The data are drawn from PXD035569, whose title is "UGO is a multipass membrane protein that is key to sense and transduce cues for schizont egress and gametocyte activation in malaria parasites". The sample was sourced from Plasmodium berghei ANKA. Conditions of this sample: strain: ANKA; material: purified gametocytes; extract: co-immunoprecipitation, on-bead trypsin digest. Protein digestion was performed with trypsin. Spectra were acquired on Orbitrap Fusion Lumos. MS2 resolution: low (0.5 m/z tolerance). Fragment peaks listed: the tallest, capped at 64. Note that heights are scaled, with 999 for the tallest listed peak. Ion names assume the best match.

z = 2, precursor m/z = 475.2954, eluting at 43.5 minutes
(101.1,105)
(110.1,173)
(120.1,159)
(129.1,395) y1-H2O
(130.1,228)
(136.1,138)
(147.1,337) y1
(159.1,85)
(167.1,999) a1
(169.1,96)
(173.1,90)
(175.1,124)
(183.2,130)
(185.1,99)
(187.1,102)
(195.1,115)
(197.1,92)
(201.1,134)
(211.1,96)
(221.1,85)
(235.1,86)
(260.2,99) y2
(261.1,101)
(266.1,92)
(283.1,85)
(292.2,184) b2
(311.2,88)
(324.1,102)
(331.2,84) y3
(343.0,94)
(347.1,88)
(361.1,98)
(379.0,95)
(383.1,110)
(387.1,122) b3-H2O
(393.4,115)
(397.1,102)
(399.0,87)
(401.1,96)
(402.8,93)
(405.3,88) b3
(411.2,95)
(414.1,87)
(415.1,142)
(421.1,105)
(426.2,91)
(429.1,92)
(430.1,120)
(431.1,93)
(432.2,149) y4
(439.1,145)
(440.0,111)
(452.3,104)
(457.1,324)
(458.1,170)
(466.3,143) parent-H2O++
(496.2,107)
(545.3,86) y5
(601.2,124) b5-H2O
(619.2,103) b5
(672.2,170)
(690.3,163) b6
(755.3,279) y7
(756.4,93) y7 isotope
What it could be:
- H[Carbamidomethyl]PIITALK, probability 0.65
- [Carbamidomethyl]-HPIITALK, probability 0.25
From protein: Heat shock protein 90, putative (PBANKA_0805700, A0A509ANB9)
Precursor neutral mass: 948.576 Da